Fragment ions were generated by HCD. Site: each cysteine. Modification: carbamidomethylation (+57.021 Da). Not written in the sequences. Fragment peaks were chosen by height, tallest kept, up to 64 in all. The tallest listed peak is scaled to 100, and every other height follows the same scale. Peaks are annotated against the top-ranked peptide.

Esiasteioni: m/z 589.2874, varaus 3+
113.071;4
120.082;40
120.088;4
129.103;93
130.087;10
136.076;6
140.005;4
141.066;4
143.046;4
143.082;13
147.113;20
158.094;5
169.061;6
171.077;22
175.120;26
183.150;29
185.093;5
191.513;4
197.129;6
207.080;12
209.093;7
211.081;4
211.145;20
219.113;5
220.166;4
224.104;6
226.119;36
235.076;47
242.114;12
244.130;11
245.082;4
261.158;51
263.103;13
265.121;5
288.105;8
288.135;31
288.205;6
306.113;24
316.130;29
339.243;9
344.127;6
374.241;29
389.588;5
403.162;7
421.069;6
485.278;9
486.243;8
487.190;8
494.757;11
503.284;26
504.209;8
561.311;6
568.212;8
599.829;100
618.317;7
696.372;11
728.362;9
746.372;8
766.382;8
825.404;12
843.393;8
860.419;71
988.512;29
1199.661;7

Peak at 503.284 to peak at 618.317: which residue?
Here the gap is 115.033, a match for aspartate (D) with its residue mass of 115.027.

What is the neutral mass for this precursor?
1764.840 Da, found by subtracting 1.00728 from the m/z and multiplying the difference by 3.

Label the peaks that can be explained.
y10++ = 599.829, y1-H2O = 129.103, y7 = 860.419, y2 = 261.158, b2 = 235.076, imm(F) = 120.082, y8 = 988.512, y3 = 374.241, int PL-CO = 183.150, y4 = 503.284, b3 = 306.113, b2-CH4SO = 171.077, int PL = 211.145, y1 = 147.113, int FD = 263.103, a2 = 207.080, b3-CH4SO = 242.114, y2-NH3 = 244.130, int PLKNQD = 696.372, y8++ = 494.757, y1-NH3 = 130.087, y4-H2O = 485.278, y6-H2O = 728.362, int PLK = 339.243, y7-NH3 = 843.393, b5-CH4SO = 504.209, y8-NH3++ = 486.243, b5 = 568.212, b3-H2O = 288.105, y6 = 746.372, y5 = 618.317, int AF = 219.113

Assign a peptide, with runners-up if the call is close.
{"M(ox)SAFDPLKNQDEINK": "very high"}

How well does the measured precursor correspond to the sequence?
Taking 589.2857 as the calculated m/z, the error equals +2.9 ppm.

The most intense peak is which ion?
m/z 599.829 = y10++; the last 10 residues (PLKNQDEINK), charge 2+.

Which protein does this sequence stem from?
Protein TFG (TFG, Q92734), residues 165 to 179.

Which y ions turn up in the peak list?
y1, y2, y3, y4, y5, y6, y7, y8 and y10.